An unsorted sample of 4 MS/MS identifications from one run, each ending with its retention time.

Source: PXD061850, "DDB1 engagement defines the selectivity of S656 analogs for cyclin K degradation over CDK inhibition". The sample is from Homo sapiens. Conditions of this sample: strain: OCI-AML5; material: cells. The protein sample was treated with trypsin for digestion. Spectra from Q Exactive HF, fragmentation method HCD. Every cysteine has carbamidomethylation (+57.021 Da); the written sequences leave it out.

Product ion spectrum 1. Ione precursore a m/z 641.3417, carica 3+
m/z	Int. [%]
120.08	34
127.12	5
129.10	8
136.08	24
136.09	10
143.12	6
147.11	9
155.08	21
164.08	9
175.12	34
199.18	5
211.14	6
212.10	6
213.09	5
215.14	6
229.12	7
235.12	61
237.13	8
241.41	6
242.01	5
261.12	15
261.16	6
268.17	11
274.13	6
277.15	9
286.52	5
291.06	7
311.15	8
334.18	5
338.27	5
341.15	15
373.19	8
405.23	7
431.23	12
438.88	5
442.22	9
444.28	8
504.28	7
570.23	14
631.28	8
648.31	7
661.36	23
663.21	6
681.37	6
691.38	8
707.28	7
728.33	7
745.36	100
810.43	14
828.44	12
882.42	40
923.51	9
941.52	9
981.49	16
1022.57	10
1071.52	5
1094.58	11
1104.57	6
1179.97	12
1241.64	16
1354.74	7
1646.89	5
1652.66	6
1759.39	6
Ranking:
  HPGIYLFLVHPNEMVR - very high
Annotated peaks: 745.36 y6 | 235.12 b2 | 882.42 y7 | 120.08 imm(F) | 175.12 y1 | 136.08 imm(Y) | 155.08 internal-PG | 981.49 y8 | 1241.64 y10 | 341.15 internal-PNE | 810.43 b7-H2O | 828.44 b7 | 431.23 internal-PGIY | 268.17 internal-PGI | 1094.58 y9 | 1022.57 b9-H2O | 277.15 internal-IY | 923.51 b8-H2O | 941.52 b8 | 373.19 y6 2+ | 631.28 y5-NH3 | 691.38 internal-PGIYLF | 237.13 internal-VH | 1354.74 y11 | 728.33 y6-NH3 | 405.23 b4 | 648.31 y5 | 212.10 internal-PN | 681.37 b6 | 261.16 internal-LF | 274.13 b3-H2O | 334.18 internal-GIY
Elution time: 111.2 minutes

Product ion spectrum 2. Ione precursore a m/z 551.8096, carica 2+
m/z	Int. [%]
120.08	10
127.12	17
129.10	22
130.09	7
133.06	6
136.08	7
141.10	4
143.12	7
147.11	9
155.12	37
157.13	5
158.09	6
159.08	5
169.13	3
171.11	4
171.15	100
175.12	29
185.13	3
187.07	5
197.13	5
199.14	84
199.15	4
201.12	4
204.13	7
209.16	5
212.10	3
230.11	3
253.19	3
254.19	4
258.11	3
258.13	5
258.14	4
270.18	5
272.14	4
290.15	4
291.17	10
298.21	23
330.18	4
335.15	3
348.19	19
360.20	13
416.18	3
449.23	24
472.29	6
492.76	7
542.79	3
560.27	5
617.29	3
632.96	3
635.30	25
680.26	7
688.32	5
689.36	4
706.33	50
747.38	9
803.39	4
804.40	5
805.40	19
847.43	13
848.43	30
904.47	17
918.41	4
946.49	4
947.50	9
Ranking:
  VVVVAGETGSGK - very high
Annotated peaks: 171.15 a2 | 199.14 b2 | 706.33 y8 | 635.30 y7 | 449.23 y5 | 298.21 b3 | 129.10 y1-H2O | 805.40 y9 | 348.19 y4 | 904.47 y10 | 291.17 y3 | 147.11 y1 | 204.13 y2 | 130.09 y1-NH3 | 143.12 internal-VA-CO | 688.32 y8-H2O | 270.18 internal-VVA | 560.27 y6-H2O | 159.08 internal-TG | 187.07 internal-GE | 171.11 internal-VA | 330.18 y4-H2O | 258.11 internal-AGE | 617.29 y7-H2O
Elution time: 28.1 minutes

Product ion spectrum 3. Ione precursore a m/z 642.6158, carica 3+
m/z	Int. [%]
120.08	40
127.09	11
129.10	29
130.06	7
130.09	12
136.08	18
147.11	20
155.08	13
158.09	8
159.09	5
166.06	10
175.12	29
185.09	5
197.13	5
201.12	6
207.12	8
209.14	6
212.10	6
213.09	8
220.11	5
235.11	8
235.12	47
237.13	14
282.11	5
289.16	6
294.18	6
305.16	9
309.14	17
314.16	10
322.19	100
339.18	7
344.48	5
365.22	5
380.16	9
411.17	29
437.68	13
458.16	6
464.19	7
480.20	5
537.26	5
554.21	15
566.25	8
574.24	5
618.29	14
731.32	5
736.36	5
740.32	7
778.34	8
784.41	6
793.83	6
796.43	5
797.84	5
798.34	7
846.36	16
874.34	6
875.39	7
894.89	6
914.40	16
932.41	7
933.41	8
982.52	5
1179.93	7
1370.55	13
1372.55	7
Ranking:
  HPPDEDFRGPPDEDFR - very high
Annotated peaks: 322.19 y2 | 235.12 b2 | 120.08 imm(F) | 175.12 y1 | 914.40 y8-H2O | 846.36 y14 2+ | 554.21 internal-PPDED | 618.29 y10 2+ | 155.08 internal-GP | 127.09 internal-GP-CO | 314.16 b3-H2O | 305.16 y2-NH3 | 158.09 y1-NH3 | 566.25 y4 | 778.34 y6 | 207.12 a2 | 213.09 internal-PD | 798.34 y13 2+ M+1 | 875.39 y7 | 932.41 y8 | 740.32 y12 2+ | 793.83 b14-H2O 2+ | 894.89 y15 2+ | 797.84 y13 2+ | 185.09 internal-PD-CO | 731.32 y12-H2O 2+
Elution time: 58.7 minutes

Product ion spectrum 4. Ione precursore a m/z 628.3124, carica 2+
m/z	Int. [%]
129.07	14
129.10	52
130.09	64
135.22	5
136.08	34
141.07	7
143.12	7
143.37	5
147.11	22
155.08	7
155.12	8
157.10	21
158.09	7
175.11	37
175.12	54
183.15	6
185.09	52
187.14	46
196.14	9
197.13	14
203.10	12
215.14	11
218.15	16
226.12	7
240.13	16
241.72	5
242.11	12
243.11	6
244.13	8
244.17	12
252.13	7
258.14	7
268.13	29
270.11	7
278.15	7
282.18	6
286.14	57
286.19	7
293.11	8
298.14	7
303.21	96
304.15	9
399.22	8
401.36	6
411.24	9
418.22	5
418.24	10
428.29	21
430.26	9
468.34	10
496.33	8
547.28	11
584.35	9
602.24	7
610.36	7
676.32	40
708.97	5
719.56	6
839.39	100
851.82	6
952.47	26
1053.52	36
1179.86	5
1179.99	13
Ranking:
  TTTIYEEDKR - very high
Annotated peaks: 839.39 y6 | 303.21 y2 | 286.14 b3-H2O | 175.12 y1 | 185.09 b2-H2O | 187.14 internal-TI-CO | 676.32 y5 | 175.11 a2 | 1053.52 y8 | 136.08 imm(Y) | 952.47 y7 | 197.13 internal-TI-H2O | 203.10 b2 | 547.28 y4 | 215.14 internal-TI | 418.24 y3 | 304.15 b3 | 244.13 internal-DK | 399.22 b4-H2O | 293.11 internal-YE | 158.09 y1-NH3 | 286.19 y2-NH3
Elution time: 25.4 minutes